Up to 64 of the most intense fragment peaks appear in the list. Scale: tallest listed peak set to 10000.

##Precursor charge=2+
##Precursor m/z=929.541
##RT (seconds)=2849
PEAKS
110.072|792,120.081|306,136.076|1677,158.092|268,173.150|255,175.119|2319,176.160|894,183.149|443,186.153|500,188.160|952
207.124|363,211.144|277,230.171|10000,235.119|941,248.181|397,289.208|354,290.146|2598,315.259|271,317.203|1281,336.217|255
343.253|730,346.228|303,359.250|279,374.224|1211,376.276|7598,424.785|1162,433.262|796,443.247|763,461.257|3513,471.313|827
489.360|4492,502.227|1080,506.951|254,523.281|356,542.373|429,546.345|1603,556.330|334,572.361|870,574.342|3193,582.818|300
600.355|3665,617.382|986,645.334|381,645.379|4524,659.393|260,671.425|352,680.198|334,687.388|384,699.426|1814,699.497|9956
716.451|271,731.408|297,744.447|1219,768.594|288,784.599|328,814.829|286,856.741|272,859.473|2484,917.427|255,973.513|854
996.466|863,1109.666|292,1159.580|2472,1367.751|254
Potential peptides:
* [TMT6plex]-SGSLAVDNADPILK[TMT6plex] [firm]
Mods: a TMT 6/10/11-plex tag on the N-terminus and a TMT 6/10/11-plex tag on K14
Chemical formula: C76[13C]8H142N18[15N]2O26
Matched intensity: 67%
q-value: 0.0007
Organism: Mus musculus
Stretches of unproven order: A9-D10, P11-I12
Peak annotations:
ion	m/z
y1	376.276
y2	489.360
y4	699.497
b1	317.203
b2	374.224
b3	461.257
b4	574.342
b5	645.379
b6	744.447
b7	859.473
b8	973.513
b10	1159.580
y1-NH3	359.250
b3-H2O	443.247
b4-H2O	556.330
a1	289.208
a2	346.228
a3	433.262
a4	546.345
a5	617.382
a6	716.451
int PI-CO	183.149
int PI	211.144
tag ion	230.171

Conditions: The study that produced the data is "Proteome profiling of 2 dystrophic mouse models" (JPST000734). The analysed material came from Mus musculus. The peptides result from digestion with trypsin. How were the spectra acquired? On Q Exactive, using HCD.